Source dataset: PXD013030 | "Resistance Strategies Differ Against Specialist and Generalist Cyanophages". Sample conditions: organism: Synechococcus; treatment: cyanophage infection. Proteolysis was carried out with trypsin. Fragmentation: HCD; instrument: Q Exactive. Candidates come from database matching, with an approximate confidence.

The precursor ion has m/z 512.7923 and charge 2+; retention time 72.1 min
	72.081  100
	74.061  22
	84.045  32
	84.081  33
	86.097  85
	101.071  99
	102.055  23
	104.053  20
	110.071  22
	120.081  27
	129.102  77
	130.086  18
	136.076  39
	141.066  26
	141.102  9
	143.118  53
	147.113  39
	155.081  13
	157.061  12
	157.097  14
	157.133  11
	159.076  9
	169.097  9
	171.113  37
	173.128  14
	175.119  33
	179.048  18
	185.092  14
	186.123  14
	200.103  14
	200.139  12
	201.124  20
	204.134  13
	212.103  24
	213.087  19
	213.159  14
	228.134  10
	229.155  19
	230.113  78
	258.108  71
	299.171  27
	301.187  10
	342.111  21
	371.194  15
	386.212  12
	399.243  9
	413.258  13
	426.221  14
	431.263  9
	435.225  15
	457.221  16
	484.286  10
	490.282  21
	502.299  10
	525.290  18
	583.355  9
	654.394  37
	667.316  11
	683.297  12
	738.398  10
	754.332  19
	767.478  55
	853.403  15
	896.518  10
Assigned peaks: 147.113 y1, 484.286 y4, 583.355 y5, 654.394 y6, 767.478 y7, 896.518 y8, 258.108 b2, 371.194 b3, 129.102 y1-H2O, 130.086 y1-NH3, 101.071 a1, 230.113 a2, 143.118 int(AV-CO), 171.113 int(AV), 173.128 int(SL-CO), 201.124 int(SL), 72.081 imm. V, 84.045 imm. E-H2O, 84.081 imm. K-NH3, 86.097 imm. L/I, 102.055 imm. E, 110.071 imm. H
Proposed sequence: [+57.0215]-AEIAVHSLK
Match probability: 0.85
Runners-up: none found
Theoretical neutral mass: 1023.5713 Da | Error: -1.2 ppm | Bond coverage: 6 of 8 | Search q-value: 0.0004 | Observed mass: 1023.570 Da | Stretches of unproven order: H6-L8